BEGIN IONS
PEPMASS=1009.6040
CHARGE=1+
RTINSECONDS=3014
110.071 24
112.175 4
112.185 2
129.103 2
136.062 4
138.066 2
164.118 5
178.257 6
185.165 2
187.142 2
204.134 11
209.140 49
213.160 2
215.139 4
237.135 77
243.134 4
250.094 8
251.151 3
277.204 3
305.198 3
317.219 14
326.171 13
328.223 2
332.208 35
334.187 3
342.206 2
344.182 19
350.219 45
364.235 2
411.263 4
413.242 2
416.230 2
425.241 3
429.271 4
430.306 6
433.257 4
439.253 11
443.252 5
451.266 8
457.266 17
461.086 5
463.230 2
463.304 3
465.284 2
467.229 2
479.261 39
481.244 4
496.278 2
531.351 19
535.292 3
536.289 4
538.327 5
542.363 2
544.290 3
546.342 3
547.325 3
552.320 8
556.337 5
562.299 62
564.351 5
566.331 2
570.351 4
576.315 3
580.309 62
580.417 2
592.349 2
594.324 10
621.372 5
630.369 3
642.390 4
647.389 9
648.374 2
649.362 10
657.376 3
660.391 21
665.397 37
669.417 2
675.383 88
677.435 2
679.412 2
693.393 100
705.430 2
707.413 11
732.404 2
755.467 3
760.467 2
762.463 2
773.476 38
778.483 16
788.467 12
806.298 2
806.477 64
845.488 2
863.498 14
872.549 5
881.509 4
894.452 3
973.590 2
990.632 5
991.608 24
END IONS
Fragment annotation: y2 +GK 204.134; y3 +I 317.219; y4 +L 430.306; y5 +T 531.351; y6 +E 660.391; y7 +I 773.476; y8 +V 872.549; b2 +HV 237.135; b3 +I 350.219; b4 +E 479.261; b5 +T 580.309; b6 +L 693.393; b7 +I 806.477; b8 +G 863.498; y1-H2O 129.103; y7-H2O 755.467; b5-H2O 562.299; b6-H2O 675.383; b7-H2O 788.467; b8-H2O 845.488; a2 209.140; a4 451.266; a6 665.397; a7 778.483; int. VI-CO 185.165; int. TL-CO 187.142; int. VI 213.160; int. TL 215.139; int. IE 243.134; int. IET-H2O 326.171; int. TLI 328.223; int. IET 344.182; int. VIET 443.252; int. IETL 457.266; Imm-H 110.071
Top hit: HVIETLIGK
How sure: 99%
Modified residues: none
Error: -0.1 ppm
Share of listed intensity explained: 75%
Cleavages seen: 8 of 8
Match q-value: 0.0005
Source protein: T-complex protein 1 subunit epsilon (CCT5, P48643)
Position in protein: 505-513
Species: Homo sapiens
Residues whose order the peaks leave open: none

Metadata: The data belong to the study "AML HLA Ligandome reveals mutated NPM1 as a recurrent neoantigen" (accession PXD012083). Organism(s): Homo sapiens. These peptides were analyzed without prior protease digestion. Fragmentation | HCD.